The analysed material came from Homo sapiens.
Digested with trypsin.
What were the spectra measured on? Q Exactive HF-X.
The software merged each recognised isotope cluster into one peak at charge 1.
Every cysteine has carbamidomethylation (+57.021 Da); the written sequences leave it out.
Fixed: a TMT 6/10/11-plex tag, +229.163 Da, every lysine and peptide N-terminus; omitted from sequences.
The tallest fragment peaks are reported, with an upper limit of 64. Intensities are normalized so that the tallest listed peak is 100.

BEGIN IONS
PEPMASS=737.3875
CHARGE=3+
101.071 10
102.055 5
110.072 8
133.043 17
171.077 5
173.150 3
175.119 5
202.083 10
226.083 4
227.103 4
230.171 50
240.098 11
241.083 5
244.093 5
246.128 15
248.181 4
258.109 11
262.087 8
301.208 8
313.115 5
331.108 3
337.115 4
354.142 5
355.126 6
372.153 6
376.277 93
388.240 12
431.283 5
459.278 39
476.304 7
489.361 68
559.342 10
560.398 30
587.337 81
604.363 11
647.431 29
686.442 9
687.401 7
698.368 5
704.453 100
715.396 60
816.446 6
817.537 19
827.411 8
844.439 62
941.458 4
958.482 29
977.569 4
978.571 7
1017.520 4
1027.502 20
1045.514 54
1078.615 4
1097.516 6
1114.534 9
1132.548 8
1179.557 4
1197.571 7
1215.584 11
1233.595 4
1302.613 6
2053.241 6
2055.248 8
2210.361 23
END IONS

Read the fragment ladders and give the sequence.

The precursor's neutral mass is 2209.141 Da, given m/z 737.3875 and charge 3+.

y-ion series, C-terminus onward, starting at 19.018 (water plus a proton):
y1 376.277: +357.259 = K(+229.16)
y2 489.361: +113.084 = L/I
y3 560.398: +71.037 = A
y4 647.431: +87.033 = S
y5 704.453: +57.022 = G
y6 817.537: +113.084 = L/I
y7 977.569: +160.032 = C(+57.02)
y8 1078.615: +101.046 = T
Whole peptide (MH+) minus the last y ion: 1131.53 = a stretch of undetermined residues

In the b series, reading runs from the N-terminus and begins at a proton (1.007):
b1 301.208: +300.201 = A with the terminal +229.16
b2 388.240: +87.032 = S
b3 459.278: +71.038 = A
b4 587.337: +128.059 = Q
b5 715.396: +128.059 = Q
b6 844.439: +129.043 = E
b7 958.482: +114.043 = N
b8 1045.514: +87.032 = S
b9 1132.548: +87.034 = S
b10 1233.595: +101.047 = T

So the match is ASAQQENSSTCIGSAIK, and its mass works out to 2209.141 Da. The ladders do not distinguish L from I.

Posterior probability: 99%
Peak identities: 101.071 [immonium Q] | 102.055 [immonium E] | 133.043 [immonium C(cam)] | 202.083 [int NS] | 226.083 [int EN-H2O] | 230.171 [tag ion] | 240.098 [int QE-H2O] | 244.093 [int EN] | 258.109 [int QE] | 262.087 [int TC] | 301.208 [b1] | 354.142 [int QEN-H2O] | 372.153 [int QEN] | 376.277 [y1] | 388.240 [b2] | 431.283 [a3] | 459.278 [b3] | 489.361 [y2] | 559.342 [a4] | 560.398 [y3] | 587.337 [b4] | 647.431 [y4] | 686.442 [y5-H2O] | 687.401 [a5] | 698.368 [b5-NH3] | 704.453 [y5] | 715.396 [b5] | 816.446 [a6] | 817.537 [y6] | 827.411 [b6-NH3] | 844.439 [b6] | 941.458 [b7-NH3] | 958.482 [b7] | 977.569 [y7] | 1017.520 [a8] | 1027.502 [b8-H2O] | 1045.514 [b8] | 1078.615 [y8] | 1114.534 [b9-H2O] | 1132.548 [b9] | 1215.584 [b10-H2O] | 1233.595 [b10]